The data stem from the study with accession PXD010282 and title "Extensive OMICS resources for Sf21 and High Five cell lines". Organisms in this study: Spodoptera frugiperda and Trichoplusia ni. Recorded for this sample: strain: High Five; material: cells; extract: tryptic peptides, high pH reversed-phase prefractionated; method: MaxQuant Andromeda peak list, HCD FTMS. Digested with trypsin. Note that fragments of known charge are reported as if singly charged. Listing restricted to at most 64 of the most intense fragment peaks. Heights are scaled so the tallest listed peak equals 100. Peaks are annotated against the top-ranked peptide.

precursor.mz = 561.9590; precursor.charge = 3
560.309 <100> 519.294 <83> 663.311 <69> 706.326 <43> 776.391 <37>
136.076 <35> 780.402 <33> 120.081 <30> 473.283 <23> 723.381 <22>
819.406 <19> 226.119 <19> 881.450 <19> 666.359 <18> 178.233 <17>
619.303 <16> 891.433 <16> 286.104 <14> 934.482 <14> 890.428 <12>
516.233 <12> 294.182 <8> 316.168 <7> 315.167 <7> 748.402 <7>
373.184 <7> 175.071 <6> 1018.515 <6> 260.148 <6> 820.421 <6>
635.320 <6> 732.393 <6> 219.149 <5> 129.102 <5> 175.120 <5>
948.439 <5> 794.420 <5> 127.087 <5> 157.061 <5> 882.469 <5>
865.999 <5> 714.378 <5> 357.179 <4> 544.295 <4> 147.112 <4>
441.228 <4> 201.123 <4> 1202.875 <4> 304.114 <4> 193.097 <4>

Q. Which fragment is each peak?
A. 175.120 y1, 473.283 y4, 560.309 y5, 723.381 y6, 780.402 y7, 881.450 y8, 441.228 y8 2+, 357.179 b3, 619.303 b5, 732.393 b6, 934.482 y9-H2O, 714.378 b6-H2O, 136.076 imm Y

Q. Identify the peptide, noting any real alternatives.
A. QDLYVLATGYSGQLR 0.99